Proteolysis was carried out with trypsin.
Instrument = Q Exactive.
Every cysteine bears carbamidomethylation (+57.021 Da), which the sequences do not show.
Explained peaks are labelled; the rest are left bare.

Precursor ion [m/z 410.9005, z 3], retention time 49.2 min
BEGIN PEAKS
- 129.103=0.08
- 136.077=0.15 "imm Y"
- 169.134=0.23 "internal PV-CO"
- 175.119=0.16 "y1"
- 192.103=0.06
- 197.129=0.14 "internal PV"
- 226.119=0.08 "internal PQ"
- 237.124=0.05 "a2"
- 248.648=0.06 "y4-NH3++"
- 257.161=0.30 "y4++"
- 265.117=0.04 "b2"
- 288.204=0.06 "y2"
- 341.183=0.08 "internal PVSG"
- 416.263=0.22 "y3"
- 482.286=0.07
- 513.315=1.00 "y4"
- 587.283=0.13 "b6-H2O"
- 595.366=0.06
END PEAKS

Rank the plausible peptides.
YTPVSGIPQLR (0.99)

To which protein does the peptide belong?
Aminotransferase (aspC, Q57C18), residues 64 to 74.

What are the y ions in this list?
y1, y2, y3 and y4.

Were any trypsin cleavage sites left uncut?
Missed sites: 0.